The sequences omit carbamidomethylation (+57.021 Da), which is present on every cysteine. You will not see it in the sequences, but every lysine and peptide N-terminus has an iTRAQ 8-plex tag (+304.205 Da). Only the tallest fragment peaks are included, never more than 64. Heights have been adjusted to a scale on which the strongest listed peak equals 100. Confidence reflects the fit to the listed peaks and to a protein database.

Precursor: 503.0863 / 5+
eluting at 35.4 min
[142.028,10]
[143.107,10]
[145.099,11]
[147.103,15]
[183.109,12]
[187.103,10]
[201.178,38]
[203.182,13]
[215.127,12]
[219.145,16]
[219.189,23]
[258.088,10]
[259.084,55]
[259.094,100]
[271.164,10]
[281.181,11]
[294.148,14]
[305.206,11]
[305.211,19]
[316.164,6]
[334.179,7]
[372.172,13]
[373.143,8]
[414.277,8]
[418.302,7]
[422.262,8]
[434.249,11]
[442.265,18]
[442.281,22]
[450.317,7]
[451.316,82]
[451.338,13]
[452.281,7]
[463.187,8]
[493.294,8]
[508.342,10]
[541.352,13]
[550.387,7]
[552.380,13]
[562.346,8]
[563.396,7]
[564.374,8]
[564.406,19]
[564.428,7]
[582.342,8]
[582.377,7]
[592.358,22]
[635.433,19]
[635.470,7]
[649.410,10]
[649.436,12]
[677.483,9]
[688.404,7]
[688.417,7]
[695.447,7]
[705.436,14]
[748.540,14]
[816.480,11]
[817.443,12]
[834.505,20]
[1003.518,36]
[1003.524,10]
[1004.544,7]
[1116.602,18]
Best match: HVFEADIVFVSVNTPTK [0.90]
Monoisotopic mass: 2510.3994 Da; Backbone bonds with an ion: 7 of 16; Measured neutral mass: 2510.395 Da
Assigned peaks: 451.316 is y1 | 649.410 is y3 | 442.265 is b1 | 688.404 is b3 | 817.443 is b4 | 1003.518 is b6 | 1116.602 is b7 | 414.277 is a1 | 305.211 is intact tag

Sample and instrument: Sample source (organism): Arachis hypogaea. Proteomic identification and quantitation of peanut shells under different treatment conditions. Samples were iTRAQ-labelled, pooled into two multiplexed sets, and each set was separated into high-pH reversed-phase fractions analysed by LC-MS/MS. Experimental condition: run type: fraction series; material: shell; extract: high-pH reversed-phase peptide fraction; itraq channels: mixed treatment conditions. Digestion: trypsin. What were the spectra measured on? TripleTOF 5600.